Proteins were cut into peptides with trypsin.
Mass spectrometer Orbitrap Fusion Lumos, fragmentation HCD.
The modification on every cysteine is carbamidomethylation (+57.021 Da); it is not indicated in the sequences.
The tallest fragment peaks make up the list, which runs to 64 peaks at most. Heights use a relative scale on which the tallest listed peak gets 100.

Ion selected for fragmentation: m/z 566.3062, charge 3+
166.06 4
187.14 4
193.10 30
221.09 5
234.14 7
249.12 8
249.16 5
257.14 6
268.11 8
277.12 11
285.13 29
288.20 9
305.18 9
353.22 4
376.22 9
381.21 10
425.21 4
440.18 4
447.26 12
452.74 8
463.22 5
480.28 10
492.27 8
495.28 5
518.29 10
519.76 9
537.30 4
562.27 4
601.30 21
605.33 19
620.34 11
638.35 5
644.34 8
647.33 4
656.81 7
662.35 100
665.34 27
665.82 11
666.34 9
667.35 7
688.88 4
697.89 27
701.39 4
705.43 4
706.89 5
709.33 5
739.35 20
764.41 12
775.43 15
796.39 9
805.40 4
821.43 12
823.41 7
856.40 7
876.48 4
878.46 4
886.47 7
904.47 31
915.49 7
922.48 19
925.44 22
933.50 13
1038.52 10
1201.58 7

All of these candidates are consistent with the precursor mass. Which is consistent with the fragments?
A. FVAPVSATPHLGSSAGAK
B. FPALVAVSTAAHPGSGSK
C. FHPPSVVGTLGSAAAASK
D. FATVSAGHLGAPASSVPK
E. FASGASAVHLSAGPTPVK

Answer: C

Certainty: near certain, 99%
Explained peaks:
234.14 → y2
257.14 → a2
285.13 → b2
305.18 → y3
376.22 → y4
381.21 → int. PPSV
447.26 → y5
452.74 → b9-H2O 2+
480.28 → int. PPSVV
518.29 → y6
537.30 → int. PPSVVG
605.33 → y7
644.34 → y8-H2O
647.33 → b6-H2O
662.35 → y8
665.34 → b6
697.89 → y16-H2O 2+
706.89 → y16 2+
764.41 → b7
775.43 → y9
821.43 → b8
876.48 → y10
904.47 → b9-H2O
915.49 → y11-H2O
922.48 → b9
933.50 → y11